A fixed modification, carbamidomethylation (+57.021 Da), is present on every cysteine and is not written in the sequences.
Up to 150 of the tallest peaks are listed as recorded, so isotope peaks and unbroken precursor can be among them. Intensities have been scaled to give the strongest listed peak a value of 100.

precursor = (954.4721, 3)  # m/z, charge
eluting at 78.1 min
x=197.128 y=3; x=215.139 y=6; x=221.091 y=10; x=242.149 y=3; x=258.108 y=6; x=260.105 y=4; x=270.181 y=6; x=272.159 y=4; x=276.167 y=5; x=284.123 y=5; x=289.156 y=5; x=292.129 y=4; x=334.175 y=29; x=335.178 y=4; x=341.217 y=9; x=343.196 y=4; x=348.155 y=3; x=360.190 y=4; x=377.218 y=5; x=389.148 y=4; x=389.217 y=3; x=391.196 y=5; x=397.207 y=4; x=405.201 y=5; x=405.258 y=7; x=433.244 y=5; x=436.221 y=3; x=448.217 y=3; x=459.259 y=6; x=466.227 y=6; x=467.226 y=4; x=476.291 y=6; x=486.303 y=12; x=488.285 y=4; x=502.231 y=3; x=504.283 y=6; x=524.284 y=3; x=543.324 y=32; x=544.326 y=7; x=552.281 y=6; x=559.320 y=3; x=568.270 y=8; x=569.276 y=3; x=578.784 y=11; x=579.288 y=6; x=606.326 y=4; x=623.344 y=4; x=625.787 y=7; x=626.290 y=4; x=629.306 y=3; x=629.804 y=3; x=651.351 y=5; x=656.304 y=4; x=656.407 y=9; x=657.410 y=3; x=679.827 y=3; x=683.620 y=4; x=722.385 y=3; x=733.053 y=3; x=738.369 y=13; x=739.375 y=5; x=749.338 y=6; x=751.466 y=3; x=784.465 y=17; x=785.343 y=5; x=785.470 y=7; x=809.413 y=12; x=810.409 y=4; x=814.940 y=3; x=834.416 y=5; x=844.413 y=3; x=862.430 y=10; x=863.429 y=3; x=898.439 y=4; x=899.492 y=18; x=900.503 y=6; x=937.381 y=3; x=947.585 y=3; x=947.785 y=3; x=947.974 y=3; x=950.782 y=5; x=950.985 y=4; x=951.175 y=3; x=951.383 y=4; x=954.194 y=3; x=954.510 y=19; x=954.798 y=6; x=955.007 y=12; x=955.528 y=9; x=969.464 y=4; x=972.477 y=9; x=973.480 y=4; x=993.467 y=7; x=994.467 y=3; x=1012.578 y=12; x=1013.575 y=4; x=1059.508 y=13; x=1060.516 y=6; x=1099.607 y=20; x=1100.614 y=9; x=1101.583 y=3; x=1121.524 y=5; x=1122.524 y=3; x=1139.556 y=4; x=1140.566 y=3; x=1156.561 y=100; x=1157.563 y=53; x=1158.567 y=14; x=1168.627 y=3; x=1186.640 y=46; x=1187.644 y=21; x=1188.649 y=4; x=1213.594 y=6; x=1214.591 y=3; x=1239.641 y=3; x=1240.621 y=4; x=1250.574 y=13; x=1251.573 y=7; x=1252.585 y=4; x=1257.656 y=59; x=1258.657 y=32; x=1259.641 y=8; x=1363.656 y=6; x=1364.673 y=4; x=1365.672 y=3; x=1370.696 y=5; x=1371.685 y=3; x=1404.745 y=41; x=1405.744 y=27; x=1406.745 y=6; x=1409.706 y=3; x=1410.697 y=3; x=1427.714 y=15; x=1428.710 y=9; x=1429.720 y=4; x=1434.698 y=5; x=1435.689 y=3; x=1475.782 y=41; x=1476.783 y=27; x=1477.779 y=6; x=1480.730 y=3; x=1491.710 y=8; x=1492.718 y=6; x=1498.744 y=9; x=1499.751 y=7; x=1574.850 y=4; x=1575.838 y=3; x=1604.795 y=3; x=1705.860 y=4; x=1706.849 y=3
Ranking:
- KYSSPGEIMQEIAGLTPSYAGITYER, probability 99%
Mods: none
Theoretical neutral mass: 2860.3953 Da
Precursor mass error: -0.3 ppm
Explained intensity: 37%
Backbone bonds with an ion: 16 of 25
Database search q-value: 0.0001
Explained peaks:
ion	m/z
internal IAG	242.149
internal GLT	272.159
internal PGE	284.123
internal YAG	292.129
internal AGLT	343.196
internal PSY	348.155
internal MQE	389.148
internal PGEI	397.207
b4-18	448.217
b4	466.227
b4 iso1	467.226
internal EIMQ	502.231
y4	568.270
y4 iso1	569.276
y10^2+	578.784
y10^2+ iso1	579.288
b11^2+	625.787
b11^2+ iso1	626.290
y11^2+	629.306
y11^2+ iso1	629.804
internal PGEIMQ	656.304
y6	738.369
y6 iso1	739.375
b7	749.338
y7	809.413
b8-18	844.413
b8	862.430
b8 iso1	863.429
y8	972.477
y8 iso1	973.480
b9	993.467
b9 iso1	994.467
y9	1059.508
y9 iso1	1060.516
b10	1121.524
b10 iso1	1122.524
y10	1156.561
y10 iso1	1157.563
y10 iso2	1158.567
b11	1250.574
b11 iso1	1251.573
b11 iso2	1252.585
b12	1363.656
y12	1370.696
y13-18	1409.706
y13-17	1410.697
y13	1427.714
y13 iso1	1428.710
y13 iso2	1429.720
b13	1434.698
y14-18	1480.730
b14	1491.710
b14 iso1	1492.718
y14	1498.744
y14 iso1	1499.751
b15	1604.795
b16	1705.860
b16 iso1	1706.849
Further peaks fit a co-eluting peptide: YGLVAFASSLDQIGPITR (2+, m/z 954.52): b2 221.091, y2 276.167, b3 334.175, b4 433.244, y4 486.303, b5 504.283, y5 543.324, b6 651.351, y6 656.407, b7 722.385, y7 784.465, y8 899.492, y9 1012.578, y10 1099.607, y11 1186.640, y13 1404.745, y14 1475.782, y15 1574.850

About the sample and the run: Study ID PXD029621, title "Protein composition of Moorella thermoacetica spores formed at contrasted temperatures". Taxon: Moorella thermoacetica ATCC 39073. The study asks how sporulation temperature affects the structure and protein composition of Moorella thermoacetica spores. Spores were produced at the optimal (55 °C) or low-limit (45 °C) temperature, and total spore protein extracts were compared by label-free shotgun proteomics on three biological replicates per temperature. The sample: strain: ATCC 39073; material: spores; treatment: sporulation at 55 °C; medium: meat liver agar; extract: total spore protein extract. Digest: trypsin. Data were collected with HCD fragmentation on Exactive Plus.